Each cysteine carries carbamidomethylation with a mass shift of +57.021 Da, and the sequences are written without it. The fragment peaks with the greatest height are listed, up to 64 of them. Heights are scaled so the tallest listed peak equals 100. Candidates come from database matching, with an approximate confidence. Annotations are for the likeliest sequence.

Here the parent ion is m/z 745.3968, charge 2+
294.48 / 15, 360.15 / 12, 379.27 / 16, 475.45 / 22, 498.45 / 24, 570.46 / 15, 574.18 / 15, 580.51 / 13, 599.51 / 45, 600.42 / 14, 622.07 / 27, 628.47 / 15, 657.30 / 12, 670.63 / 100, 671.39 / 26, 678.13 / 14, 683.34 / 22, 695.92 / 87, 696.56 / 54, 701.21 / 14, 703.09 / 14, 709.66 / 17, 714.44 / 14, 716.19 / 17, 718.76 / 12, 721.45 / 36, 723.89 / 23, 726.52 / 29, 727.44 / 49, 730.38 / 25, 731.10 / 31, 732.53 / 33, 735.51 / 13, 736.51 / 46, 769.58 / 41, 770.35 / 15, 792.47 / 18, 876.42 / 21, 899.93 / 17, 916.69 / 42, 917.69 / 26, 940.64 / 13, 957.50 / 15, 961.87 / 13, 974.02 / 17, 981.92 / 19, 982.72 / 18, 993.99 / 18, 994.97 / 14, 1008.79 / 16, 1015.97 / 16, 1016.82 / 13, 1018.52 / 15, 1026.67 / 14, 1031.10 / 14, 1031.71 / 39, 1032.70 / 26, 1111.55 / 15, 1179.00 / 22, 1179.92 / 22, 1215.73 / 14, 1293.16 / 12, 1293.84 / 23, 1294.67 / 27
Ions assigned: 498.45 is y4, 599.51 is y5, 600.42 is y5 isotope, 670.63 is y6, 695.92 is y12²⁺, 721.45 is b6, 736.51 is precursor-H2O²⁺, 769.58 is y7, 916.69 is y8, 917.69 is y8 isotope, 1031.71 is y9, 1032.70 is y9 isotope, 1293.84 is y11
Peptide matches:
- VPDFDFVATLFGR[Label:13C(6)]: firm
Modified residues: a heavy SILAC label on R13
Formula: C65[13C]6H102N16O19
Error: +5.5 ppm
Matched intensity: 36%
Order taken from the database: D3-F4, L10-R13

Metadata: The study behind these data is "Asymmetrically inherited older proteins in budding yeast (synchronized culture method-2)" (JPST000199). Source organism: Saccharomyces cerevisiae. Recorded for this sample: run type: fraction series; material: daughter cells; time: one synchronized cell cycle from virgin G1 cells; fraction: 3. Protease for the digest: trypsin. Spectra were acquired on LTQ Orbitrap. MS2 resolution: low (0.5 m/z tolerance).